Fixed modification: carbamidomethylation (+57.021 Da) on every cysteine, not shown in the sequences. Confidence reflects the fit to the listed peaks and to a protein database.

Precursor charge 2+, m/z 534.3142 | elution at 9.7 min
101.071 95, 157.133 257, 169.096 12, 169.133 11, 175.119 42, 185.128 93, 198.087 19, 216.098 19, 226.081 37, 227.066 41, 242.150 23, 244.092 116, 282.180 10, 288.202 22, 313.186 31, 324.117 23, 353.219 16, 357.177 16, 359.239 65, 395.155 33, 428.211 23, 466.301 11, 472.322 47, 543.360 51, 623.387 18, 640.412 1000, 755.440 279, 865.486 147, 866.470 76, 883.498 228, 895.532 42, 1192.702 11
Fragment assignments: y1 +R = 175.12, y2 +L = 288.20, y3 +A = 359.24, y4 +L = 472.32, y5 +A = 543.36, y6 +P = 640.41, y7 +D = 755.44, y8 +Q = 883.50, b2 +AL = 185.13, b3 +Q = 313.19, b4 +D = 428.21, y6-NH3 = 623.39, y8-H2O = 865.49, y8-NH3 = 866.47, a2 = 157.13, internal-PA = 169.10, internal-QD-CO = 216.10, internal-LQ = 242.15, internal-QD = 244.09, internal-PAL = 282.18, internal-PALA = 353.22, internal-LQD = 357.18, internal-PALAL = 466.30, immonium Q = 101.07
Candidate: ALQDPALALR (0.99)
PTMs: none
Monoisotopic mass: 1066.6135 Da
Intensity explained: 93%
Measured neutral mass: 1066.614 Da
Order taken from the database: A1-L2

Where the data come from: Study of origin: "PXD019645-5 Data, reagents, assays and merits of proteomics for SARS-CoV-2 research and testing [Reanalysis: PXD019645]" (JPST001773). Enzyme: trypsin. The data come from Orbitrap Fusion Lumos.